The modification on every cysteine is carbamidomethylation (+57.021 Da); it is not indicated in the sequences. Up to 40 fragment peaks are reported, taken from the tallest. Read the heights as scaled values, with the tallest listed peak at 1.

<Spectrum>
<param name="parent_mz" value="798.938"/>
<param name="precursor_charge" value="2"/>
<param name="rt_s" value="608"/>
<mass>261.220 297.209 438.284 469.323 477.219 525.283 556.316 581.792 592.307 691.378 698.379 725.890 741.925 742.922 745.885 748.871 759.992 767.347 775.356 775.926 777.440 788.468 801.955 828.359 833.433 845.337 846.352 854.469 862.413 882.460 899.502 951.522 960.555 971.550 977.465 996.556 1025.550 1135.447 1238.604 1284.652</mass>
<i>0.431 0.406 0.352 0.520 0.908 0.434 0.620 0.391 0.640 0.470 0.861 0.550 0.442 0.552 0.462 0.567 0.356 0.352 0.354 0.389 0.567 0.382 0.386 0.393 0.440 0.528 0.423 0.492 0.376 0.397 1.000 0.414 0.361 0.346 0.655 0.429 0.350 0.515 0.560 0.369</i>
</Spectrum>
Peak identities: no assignments
Assignment: no confident match
Precursor neutral mass: 1595.861 Da

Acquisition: The biological source of the sample is Mus musculus. The study asks which proteins interact with or lie close to the radial spoke 3 protein CFAP91 in mouse testis and sperm. Testis lysates from wild-type mice and from Cfap91 knockout mice rescued with a CFAP91-BioID2-3xFLAG transgene were immunoprecipitated with anti-FLAG. Sperm from the same genotypes were biotin-labelled and streptavidin pull-downs were analysed by LC-MS/MS. Recorded for this sample: method: nanoLC-MS/MS, timsTOF Pro. The protein sample was treated with trypsin for digestion.